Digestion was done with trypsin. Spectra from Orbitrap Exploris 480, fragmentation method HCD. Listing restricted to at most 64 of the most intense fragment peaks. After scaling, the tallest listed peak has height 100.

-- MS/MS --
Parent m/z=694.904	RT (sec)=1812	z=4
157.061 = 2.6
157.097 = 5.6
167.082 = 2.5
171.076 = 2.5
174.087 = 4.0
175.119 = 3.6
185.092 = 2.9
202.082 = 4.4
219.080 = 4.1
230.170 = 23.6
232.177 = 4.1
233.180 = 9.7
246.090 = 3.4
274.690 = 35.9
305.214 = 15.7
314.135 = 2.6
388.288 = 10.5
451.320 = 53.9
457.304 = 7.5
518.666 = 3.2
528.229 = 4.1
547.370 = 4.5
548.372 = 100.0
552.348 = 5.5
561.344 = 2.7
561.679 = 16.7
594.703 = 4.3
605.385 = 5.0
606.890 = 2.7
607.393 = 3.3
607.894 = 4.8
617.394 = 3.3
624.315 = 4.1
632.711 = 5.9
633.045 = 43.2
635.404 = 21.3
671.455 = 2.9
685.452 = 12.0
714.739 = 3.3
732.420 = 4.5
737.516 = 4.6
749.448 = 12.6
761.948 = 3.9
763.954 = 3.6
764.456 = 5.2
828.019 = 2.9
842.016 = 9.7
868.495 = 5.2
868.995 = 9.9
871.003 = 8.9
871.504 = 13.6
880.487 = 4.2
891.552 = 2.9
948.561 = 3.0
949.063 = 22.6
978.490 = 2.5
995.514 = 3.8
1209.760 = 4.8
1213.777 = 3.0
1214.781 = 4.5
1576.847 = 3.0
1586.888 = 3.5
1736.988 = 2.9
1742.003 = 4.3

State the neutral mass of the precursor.
Neutral mass = 4 × (m/z − 1.00728) = 2775.587 Da.

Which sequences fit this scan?
(+304.21)-K(+304.21)K(+304.21)AEPSEVDMNSPK(+304.21)
Assignment confidence: 0.99

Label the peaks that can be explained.
y2: 548.372
y1: 451.320
b9(3+): 633.045
y2(2+): 274.690
b9(2+): 949.063
y3: 635.404
b7(3+): 561.679
cleaved tag: 305.214
y4: 749.448
b4(2+): 685.452
b7(2+): 842.016
b4(3+): 457.304
internal PS-CO: 157.097
b1: 737.516
y4-NH3: 732.420
internal NS: 202.082
b8(3+): 594.703
y5: 880.487
internal PSEVD: 528.229
internal NS-CO: 174.087
y6: 995.514
internal MN: 246.090
b11(3+): 714.739
y3-H2O: 617.394
b6(3+): 518.666
internal PS: 185.092
b8(2+): 891.552
internal EPS: 314.135
y6-NH3: 978.490
internal PS-H2O: 167.082

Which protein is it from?
Nucleolar RNA helicase 2 (DDX21, Q9NR30), residues 60 to 73.